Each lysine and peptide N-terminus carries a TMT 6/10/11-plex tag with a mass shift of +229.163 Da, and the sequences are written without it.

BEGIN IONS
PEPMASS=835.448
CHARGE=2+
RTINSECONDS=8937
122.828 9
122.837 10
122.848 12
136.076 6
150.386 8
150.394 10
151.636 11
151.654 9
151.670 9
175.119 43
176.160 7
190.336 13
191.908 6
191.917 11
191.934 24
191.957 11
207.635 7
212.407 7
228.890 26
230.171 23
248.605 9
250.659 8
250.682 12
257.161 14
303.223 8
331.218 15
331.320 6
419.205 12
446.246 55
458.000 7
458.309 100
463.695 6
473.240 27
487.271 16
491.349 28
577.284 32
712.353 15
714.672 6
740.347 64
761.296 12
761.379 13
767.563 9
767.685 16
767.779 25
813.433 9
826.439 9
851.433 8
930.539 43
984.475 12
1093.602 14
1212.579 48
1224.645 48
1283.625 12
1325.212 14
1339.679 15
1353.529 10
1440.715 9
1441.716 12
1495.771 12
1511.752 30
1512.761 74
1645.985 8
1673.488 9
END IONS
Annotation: 175.119: y1+ +R, 458.309: y4+ +ALV, 930.539: y8+, 1093.602: y9+ +Y, 1224.645: y10+ +M, 1339.679: y11+ +D, 331.218: b1+ +T, 446.246: b2+ +D, 577.284: b3+ +M, 740.347: b4+ +Y, 984.475: b6+ +PF, 1212.579: b8+ +LD, 1283.625: b9+ +A, 1495.771: b11+ +LV, 257.161: y2-NH3+, 303.223: a1+, 712.353: a4+, 826.439: precursor-H2O++, 473.240: internal PFLD, 136.076: Imm-Y, 230.171: intact tag
Proposed sequence: TDMYPFLDALVR
Certainty: firm
Modified residues: only the fixed ones | Calculated mass: 1668.8748 Da | Share of listed intensity explained: 52% | Bonds covered: 8 of 11 | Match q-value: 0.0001 | Measured neutral mass: 1668.881 Da

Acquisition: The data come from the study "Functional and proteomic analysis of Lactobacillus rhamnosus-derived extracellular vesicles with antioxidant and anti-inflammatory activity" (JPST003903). Source organism: Lacticaseibacillus rhamnosus. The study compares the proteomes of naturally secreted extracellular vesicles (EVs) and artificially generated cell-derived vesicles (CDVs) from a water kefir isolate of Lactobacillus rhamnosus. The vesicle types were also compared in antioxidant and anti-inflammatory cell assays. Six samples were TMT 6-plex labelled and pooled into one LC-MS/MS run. Experimental condition: strain: BS-Pro-8 (KCTC 15876BP); material: bacterial vesicles (extracellular vesicles and cell-derived vesicles, pooled); method: TMT 6-plex, nano-LC C18, Orbitrap Exploris 480; tmt channels: extracellular vesicles and cell-derived vesicles. enzyme=trypsin. Frag. method: HCD.